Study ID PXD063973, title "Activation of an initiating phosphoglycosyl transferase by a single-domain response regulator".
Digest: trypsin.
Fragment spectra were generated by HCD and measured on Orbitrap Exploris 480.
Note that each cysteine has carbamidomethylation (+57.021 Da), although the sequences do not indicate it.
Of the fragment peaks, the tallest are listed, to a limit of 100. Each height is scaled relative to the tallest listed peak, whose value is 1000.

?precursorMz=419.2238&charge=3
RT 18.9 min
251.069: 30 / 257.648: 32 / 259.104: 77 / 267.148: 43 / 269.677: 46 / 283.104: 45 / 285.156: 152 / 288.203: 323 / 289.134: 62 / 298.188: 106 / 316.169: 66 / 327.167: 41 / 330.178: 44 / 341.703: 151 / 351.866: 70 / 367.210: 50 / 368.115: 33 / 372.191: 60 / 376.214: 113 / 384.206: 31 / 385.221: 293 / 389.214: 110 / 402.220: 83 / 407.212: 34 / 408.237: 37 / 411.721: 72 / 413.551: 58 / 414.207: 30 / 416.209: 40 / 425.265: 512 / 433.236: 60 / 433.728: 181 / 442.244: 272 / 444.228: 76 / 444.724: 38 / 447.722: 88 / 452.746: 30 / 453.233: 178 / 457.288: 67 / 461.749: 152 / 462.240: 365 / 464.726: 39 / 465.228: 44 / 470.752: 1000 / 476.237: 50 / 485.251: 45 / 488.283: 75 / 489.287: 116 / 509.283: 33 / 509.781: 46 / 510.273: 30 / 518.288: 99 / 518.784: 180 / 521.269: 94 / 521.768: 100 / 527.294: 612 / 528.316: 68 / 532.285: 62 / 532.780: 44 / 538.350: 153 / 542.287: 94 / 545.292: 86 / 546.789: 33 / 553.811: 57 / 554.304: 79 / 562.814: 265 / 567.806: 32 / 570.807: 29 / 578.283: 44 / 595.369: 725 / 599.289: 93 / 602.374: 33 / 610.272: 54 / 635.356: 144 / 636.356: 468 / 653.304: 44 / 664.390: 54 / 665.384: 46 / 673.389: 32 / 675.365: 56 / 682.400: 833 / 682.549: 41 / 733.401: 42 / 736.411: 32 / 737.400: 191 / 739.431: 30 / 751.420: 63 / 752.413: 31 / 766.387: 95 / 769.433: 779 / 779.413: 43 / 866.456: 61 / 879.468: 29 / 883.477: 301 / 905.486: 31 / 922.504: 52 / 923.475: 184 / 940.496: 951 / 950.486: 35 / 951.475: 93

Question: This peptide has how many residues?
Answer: Residues: 12.

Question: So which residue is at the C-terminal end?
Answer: Arginine (R)

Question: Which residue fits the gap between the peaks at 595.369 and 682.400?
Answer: They sit 87.031 apart, and that matches serine (S) (residue mass 87.032).

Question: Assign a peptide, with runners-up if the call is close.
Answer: MALGNSSGLHLR
Reliability: 0.99

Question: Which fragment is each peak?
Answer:
259.104: internal-GNS
269.677: y4++
285.156: internal-LGN
288.203: y2
298.188: y5++
316.169: b3
341.703: y6++
351.866: y10+++
372.191: internal-LGNS
376.214: y7-H2O++
385.221: y7++
408.237: y3-NH3
413.551: precursor-NH3+++
425.265: y3
433.236: y8-H2O++
433.728: y8-NH3++
442.244: y8++
461.749: y9-H2O++
462.240: y9-NH3++
470.752: y9++
518.288: y10-H2O++
518.784: y10-NH3++
527.294: y10++
538.350: y4
553.811: y11-H2O++
554.304: y11-NH3++
562.814: y11++
595.369: y5
664.390: y6-H2O
682.400: y6
751.420: y7-H2O
752.413: y7-NH3
769.433: y7
866.456: y8-NH3
883.477: y8
923.475: y9-NH3
940.496: y9